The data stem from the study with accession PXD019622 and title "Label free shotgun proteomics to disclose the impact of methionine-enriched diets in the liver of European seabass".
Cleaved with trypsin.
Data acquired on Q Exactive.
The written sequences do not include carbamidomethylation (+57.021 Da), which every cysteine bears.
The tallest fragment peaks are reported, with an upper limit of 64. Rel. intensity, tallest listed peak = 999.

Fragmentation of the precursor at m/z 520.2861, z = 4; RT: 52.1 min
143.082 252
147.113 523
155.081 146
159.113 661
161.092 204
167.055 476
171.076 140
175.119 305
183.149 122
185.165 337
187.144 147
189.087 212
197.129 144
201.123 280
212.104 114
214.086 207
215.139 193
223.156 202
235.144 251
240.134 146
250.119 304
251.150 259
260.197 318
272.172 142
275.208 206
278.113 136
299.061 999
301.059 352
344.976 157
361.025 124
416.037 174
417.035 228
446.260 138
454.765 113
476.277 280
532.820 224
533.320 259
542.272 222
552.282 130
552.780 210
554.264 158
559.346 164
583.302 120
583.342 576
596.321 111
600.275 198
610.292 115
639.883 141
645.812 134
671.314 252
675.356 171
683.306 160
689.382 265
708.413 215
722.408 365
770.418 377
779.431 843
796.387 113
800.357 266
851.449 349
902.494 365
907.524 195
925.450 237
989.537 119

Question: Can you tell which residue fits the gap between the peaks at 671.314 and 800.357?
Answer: Difference 129.043, in line with glutamate (E) (residue mass 129.043).

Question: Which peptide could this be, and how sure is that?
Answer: HLYGEAELTLSRPVTHVR
How sure: high, 99%

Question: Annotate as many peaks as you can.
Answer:
mz,ion
175.119,y1
223.156,a2
251.150,b2
476.277,y8++
532.820,y9++
533.320,y9++ iso1
583.342,y10++
600.275,b5
639.883,y11++
671.314,b6
708.413,y6
800.357,b7

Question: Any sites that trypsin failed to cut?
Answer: None.